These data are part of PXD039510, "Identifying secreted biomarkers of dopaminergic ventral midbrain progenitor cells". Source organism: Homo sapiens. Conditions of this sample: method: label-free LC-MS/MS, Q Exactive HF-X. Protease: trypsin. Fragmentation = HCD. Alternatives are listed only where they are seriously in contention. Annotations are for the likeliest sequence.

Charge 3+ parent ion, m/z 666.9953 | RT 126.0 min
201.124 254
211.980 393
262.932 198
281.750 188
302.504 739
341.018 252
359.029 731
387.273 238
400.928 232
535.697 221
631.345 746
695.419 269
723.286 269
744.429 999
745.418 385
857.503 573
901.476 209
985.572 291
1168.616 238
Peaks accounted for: 387.27 -> y3; 631.35 -> y5; 744.43 -> y6; 985.57 -> y8; 201.12 -> b2; 723.29 -> b6
Candidates:
  VTYDEDYQQLIEDIVR - 0.90
Elemental formula: C88H135N21O32
Theoretical neutral mass: 1997.9582 Da
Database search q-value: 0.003
Protein: Signal peptide, CUB and EGF-like domain-containing protein 1 (SCUBE1, Q8IWY4)
Protein positions: 908-923
Observed mass: 1997.964 Da
Specificity: one end was not made by the enzyme
Order taken from the database: V1-T2, Y3-D6, Y7-Q8, Q9-L10, E12-D13, I14-R16